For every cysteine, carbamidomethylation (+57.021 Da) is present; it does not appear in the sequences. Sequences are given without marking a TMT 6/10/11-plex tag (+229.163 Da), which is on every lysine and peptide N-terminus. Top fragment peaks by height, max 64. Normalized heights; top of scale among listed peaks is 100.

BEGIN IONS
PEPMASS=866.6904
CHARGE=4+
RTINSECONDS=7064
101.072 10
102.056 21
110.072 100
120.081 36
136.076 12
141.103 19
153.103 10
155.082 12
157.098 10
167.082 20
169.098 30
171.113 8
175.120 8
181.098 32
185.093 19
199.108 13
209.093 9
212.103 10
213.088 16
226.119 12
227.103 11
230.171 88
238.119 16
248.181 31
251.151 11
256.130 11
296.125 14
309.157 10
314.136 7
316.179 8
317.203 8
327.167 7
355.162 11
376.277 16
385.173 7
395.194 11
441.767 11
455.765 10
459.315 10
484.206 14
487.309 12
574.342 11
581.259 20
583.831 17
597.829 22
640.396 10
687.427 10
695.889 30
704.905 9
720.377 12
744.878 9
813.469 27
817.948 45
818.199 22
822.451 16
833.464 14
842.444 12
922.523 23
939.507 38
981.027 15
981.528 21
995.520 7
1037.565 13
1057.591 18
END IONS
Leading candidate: SGISLGS(ph)PFHLT(ph)PDQEEKPFTSNK
Estimated confidence: 99%
Alternatives: n/a
Mass error: +7.0 ppm; Intensity explained: 46%; Source protein: Adenomatous polyposis coli protein (Apc, Q61315); Species: Mus musculus; Measured neutral mass: 3462.732 Da
Explained peaks: 101.072 immonium Q | 102.056 immonium E | 110.072 immonium H | 120.081 immonium F | 230.171 tag ion | 317.203 b1 | 376.277 y1 | 459.315 a3 | 487.309 b3 | 574.342 b4 | 597.829 b10-H3PO4 2+ | 640.396 y7 2+ | 687.427 b5 | 744.878 b12-H3PO4 2+ | 813.469 b7-H3PO4 | 833.464 y10 2+ | 922.523 y6 | 939.507 y12 2+ | 981.027 y13-H3PO4 2+ | 981.528 y13-H3PO4 2+ isotope | 1037.565 y14-H3PO4 2+ | 1057.591 b9-H3PO4

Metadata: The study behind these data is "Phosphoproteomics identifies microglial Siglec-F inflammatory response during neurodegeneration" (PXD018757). Species of origin: Mus musculus. Experimental condition: method: TMT labelled, phosphopeptide enrichment, LC-MS/MS. Protein digestion was performed with trypsin. Peptides were fragmented with HCD.